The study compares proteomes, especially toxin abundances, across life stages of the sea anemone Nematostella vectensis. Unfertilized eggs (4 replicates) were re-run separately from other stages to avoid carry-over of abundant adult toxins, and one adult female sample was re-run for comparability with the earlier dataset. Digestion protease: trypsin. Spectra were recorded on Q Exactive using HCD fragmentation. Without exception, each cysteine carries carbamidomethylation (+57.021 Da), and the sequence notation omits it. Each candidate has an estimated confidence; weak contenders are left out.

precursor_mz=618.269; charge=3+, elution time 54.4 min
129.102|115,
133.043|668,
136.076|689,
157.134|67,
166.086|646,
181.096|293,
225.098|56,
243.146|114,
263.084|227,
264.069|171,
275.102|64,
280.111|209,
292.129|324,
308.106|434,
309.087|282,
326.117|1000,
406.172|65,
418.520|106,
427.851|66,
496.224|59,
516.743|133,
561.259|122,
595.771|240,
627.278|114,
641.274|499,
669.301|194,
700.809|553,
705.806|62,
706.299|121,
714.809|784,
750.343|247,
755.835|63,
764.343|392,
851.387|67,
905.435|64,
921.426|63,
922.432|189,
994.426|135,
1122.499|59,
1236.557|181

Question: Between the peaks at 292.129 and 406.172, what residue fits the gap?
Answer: Delta = 114.043; match: asparagine (N) (residue mass 114.043).

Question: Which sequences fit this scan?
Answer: YQNKPHHSECFVCF, 99%

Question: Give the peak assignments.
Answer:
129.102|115 ?,
133.043|668 immonium C(cam),
136.076|689 immonium Y,
157.134|67 ?,
166.086|646 y1,
181.096|293 ?,
225.098|56 internal HS,
243.146|114 internal NK,
263.084|227 ?,
264.069|171 ?,
275.102|64 b2-NH3,
280.111|209 ?,
292.129|324 b2,
308.106|434 y2-H2O,
309.087|282 ?,
326.117|1000 y2,
406.172|65 b3,
418.520|106 ?,
427.851|66 ?,
496.224|59 ?,
516.743|133 ?,
561.259|122 b9²⁺,
595.771|240 ?,
627.278|114 ?,
641.274|499 b10²⁺,
669.301|194 ?,
700.809|553 ?,
705.806|62 b11-H2O²⁺,
706.299|121 b11-NH3²⁺,
714.809|784 b11²⁺,
750.343|247 ?,
755.835|63 b12-NH3²⁺,
764.343|392 b12²⁺,
851.387|67 ?,
905.435|64 b7,
921.426|63 ?,
922.432|189 ?,
994.426|135 ?,
1122.499|59 ?,
1236.557|181 ?

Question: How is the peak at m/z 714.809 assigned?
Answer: m/z: 714.809 | Ion: b11²⁺ | Description: the first 11 residues (YQNKPHHSECF), charge 2+

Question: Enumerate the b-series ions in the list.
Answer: b2, b3, b7, b9, b10, b11 and b12.

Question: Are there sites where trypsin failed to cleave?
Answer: There are none.

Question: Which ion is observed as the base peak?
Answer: m/z 326.117 is y2: the last 2 residues (CF), charge 1+.